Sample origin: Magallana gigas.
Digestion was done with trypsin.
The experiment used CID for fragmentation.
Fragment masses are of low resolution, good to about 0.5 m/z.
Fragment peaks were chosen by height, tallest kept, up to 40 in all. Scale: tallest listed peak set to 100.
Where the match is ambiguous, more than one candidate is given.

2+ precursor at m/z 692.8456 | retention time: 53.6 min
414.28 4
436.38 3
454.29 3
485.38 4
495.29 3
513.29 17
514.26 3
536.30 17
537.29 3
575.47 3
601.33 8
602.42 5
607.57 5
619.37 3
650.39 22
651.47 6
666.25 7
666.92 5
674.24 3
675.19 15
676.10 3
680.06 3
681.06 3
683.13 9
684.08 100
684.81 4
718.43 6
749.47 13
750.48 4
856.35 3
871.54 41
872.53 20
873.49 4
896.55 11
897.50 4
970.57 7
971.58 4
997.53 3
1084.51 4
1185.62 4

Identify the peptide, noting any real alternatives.
QATSTFVNPTYR [near certain, 99%]

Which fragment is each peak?
* 536.30 = y4
* 537.29 = y4 isotope
* 619.37 = b6-NH3
* 650.39 = y5
* 651.47 = y5 isotope
* 684.08 = parent-H2O²⁺
* 718.43 = b7-NH3
* 749.47 = y6
* 750.48 = y6 isotope
* 896.55 = y7
* 897.50 = y7 isotope
* 997.53 = y8
* 1084.51 = y9
* 1185.62 = y10

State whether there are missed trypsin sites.
Zero missed sites.

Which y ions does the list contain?
y4, y5, y6, y7, y8, y9 and y10.